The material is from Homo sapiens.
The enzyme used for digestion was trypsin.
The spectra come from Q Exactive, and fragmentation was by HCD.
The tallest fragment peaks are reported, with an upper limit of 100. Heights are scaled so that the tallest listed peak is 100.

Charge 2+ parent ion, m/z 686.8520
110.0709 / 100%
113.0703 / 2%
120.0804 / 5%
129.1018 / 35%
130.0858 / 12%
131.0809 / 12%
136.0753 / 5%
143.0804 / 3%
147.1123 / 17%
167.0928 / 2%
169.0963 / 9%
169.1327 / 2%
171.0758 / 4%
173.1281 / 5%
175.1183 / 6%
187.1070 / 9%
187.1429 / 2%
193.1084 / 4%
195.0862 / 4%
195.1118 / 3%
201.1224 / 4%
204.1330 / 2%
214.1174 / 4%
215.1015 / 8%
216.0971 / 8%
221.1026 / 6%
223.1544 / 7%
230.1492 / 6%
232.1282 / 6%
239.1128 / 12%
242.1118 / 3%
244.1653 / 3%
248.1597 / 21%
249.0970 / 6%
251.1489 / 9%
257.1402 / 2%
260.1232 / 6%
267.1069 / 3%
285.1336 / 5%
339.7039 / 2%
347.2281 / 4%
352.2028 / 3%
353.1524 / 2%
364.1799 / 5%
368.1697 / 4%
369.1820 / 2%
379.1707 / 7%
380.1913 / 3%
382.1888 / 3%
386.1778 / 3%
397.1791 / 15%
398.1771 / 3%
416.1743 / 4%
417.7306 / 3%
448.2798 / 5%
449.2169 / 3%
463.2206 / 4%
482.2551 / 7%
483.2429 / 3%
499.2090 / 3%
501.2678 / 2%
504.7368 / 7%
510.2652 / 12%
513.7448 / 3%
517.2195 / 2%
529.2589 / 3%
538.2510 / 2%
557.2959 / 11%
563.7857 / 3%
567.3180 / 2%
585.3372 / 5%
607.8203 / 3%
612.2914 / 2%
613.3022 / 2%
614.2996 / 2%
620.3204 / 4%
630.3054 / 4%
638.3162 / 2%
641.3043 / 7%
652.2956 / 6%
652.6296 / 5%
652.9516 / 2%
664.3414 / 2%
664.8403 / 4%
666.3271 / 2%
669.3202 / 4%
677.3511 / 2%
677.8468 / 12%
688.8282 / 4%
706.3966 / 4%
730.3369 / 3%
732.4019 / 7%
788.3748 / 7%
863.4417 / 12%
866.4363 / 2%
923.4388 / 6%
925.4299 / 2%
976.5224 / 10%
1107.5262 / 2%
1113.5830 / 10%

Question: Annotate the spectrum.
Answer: y1 +K at 147.1123, y2 +T at 248.1597, y3 +V at 347.2281, y4 +T at 448.2798, y5 +H at 585.3372, y6 +F at 732.4019, y7 +M at 863.4417, y8 +L at 976.5224, y9 +H at 1113.5830, y9++ at 557.2959, y10++ +T at 607.8203, b2 +[Carbamidomethyl]-TT at 260.1232, b3 +H at 397.1791, b4 +L at 510.2652, b5 +M at 641.3043, b6 +F at 788.3748, b7 +H at 925.4299, b7++ at 463.2206, b8++ +T at 513.7448, y1-H2O at 129.1018, y1-NH3 at 130.0858, y2-H2O at 230.1492, y5-H2O at 567.3180, b2-H2O at 242.1118, b3-H2O at 379.1707, b8-H2O++ at 504.7368, b9-H2O at 1107.5262, a1 at 131.0809, a2 at 232.1282, a3 at 369.1820, p-H2O++ at 677.8468, int. TV-CO at 173.1281, int. TV at 201.1224, int. TH-H2O at 221.1026, int. HL-CO at 223.1544, int. TH at 239.1128, int. HL at 251.1489, int. FH-CO at 257.1402, int. FH at 285.1336, int. FHT-H2O at 368.1697, int. HLM at 382.1888, int. FHT at 386.1778, int. MFH at 416.1743, int. MFHT at 517.2195, int. HLMF at 529.2589, imm H at 110.0709, imm F at 120.0804

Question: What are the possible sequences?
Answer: [Carbamidomethyl]-TTHLMFHTVTK (confidence 0.85)

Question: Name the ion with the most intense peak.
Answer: Identity of m/z 110.0709: imm H - the immonium ion of histidine.